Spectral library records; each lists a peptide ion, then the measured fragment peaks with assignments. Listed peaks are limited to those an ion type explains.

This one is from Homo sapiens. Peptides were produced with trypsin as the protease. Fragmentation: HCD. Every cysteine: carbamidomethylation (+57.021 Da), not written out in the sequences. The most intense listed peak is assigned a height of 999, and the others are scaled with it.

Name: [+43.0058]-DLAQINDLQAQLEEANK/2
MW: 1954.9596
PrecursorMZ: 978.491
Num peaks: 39
101.071 115 imm Q
102.055 55 imm E
129.102 166 y1-H2O
130.086 53 y1-NH3
147.113 101 y1
185.129 67 int(LA)
200.103 174 int(AQ)
201.124 88 int(DL-CO)
214.155 72 int(QI-CO)
229.118 102 int(DL)
241.082 56 int(EE-H2O)
242.150 95 int(QI)
243.134 58 int(LE)
244.129 119 a2
259.093 75 int(EE)
261.155 134 y2
272.124 999 b2
313.187 208 int(LAQ)
315.166 61 a3
325.151 126 b3-H2O
332.193 157 y3
343.161 934 b3
443.227 58 y4-H2O
453.210 68 b4-H2O
454.193 93 b4-NH3
461.236 187 y4
471.220 285 b4
584.304 114 b5
590.279 160 y5
703.363 162 y6
831.422 71 y7
902.459 207 y8
1013.489 75 y9-NH3
1030.517 73 y9
1143.601 91 y10
1258.631 69 y11
1372.671 188 y12
1485.756 89 y13
1486.759 90 y13+i
Reliability: 99%